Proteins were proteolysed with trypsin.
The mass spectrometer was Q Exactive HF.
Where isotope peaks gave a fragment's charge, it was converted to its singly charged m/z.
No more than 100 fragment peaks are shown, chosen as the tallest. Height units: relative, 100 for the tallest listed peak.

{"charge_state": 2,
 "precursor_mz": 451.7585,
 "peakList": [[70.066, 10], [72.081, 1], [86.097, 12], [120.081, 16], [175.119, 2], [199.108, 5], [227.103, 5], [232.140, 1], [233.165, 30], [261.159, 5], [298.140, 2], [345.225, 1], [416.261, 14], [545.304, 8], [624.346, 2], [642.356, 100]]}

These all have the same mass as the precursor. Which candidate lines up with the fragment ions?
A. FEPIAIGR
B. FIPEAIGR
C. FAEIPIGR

B (FIPEAIGR).

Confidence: 0.99
Matched peaks: 70.066 P immonium; 86.097 L/I immonium; 120.081 F immonium; 175.119 y1; 199.108 int. PE-CO; 227.103 int. PE; 232.140 y2; 233.165 a2; 261.159 b2; 298.140 int. PEA; 345.225 y3; 416.261 y4; 545.304 y5; 624.346 y6-H2O; 642.356 y6